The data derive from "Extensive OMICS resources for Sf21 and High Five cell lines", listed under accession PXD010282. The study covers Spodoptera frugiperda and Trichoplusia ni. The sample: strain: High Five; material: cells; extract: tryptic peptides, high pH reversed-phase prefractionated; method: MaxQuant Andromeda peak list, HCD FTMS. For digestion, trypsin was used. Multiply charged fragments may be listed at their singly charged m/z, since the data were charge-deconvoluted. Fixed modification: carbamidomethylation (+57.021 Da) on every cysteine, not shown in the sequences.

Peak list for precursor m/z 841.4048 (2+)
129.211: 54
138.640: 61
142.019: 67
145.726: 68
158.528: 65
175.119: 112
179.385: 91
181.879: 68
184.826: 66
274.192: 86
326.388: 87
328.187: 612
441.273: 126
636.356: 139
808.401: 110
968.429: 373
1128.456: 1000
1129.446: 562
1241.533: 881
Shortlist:
* VDLLICCGDFQSVR (confidence 99%)
Modifications: only the fixed ones; Chemical formula: C71H116N20O23S2; Theoretical neutral mass: 1680.7964 Da; Precursor error: -0.8 ppm; Share of listed intensity explained: 74%; Bonds covered: 8 of 13; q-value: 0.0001; Protein: Lariat debranching enzyme isoform X1 (LOC113501358, A0A7E5WC40); Location: 31-44; Neutral mass: 1680.795 Da; Order taken from the database: V1-L3, G8-D9, F10-S12
Peak identities:
129.211: 54 (?)
138.640: 61 (?)
142.019: 67 (?)
145.726: 68 (?)
158.528: 65 (?)
175.119: 112 (y1)
179.385: 91 (?)
181.879: 68 (?)
184.826: 66 (?)
274.192: 86 (y2)
326.388: 87 (?)
328.187: 612 (b3)
441.273: 126 (b4)
636.356: 139 (y5)
808.401: 110 (y7)
968.429: 373 (y8)
1128.456: 1000 (y9)
1129.446: 562 (?)
1241.533: 881 (y10)